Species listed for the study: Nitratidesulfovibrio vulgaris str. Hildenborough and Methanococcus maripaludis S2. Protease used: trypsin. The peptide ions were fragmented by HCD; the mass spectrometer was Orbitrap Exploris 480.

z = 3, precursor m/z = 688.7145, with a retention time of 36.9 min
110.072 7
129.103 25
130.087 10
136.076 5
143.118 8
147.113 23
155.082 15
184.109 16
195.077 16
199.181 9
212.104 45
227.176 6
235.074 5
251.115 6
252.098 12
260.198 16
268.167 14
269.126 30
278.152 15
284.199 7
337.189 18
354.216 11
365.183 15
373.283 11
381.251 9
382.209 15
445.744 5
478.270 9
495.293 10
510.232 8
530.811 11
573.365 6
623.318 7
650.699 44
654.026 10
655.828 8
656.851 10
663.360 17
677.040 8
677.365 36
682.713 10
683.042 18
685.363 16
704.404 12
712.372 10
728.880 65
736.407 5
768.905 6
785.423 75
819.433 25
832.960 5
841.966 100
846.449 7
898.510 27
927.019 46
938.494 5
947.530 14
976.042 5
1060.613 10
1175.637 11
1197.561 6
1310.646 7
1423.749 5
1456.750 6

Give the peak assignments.
147.11 y1 +K; 260.20 y2 +L; 373.28 y3 +L; 573.37 y5 +AE; 704.40 y6 +M; 819.43 y7 +D; 947.53 y8 +K; 1060.61 y9 +L; 530.81 y9++; 1175.64 y10 +D; 656.85 y11++ +H; 685.36 y12++ +G; 1456.75 y13 +S; 728.88 y13++; 785.42 y14++ +I; 841.97 y15++ +L; 898.51 y16++ +I; 927.02 y17++ +G; 650.70 y18+++ +P; 212.10 b2 +NP; 269.13 b3 +G; 382.21 b4 +I; 495.29 b5 +L; 129.10 y1-H2O; 130.09 y1-NH3; 832.96 y15-H2O++; 195.08 b2-NH3; 251.12 b3-H2O; 252.10 b3-NH3; 365.18 b4-NH3; 478.27 b5-NH3; 184.11 a2; 354.22 a4; 682.71 p-H2O+++; 683.04 p-NH3+++; 155.08 PG internal; 199.18 IL-CO internal; 227.18 IL internal; 268.17 PGI internal; 284.20 GIL internal; 381.25 PGIL internal; 110.07 imm. H

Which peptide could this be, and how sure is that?
NPGILISGHDLKDMAELLK, 99%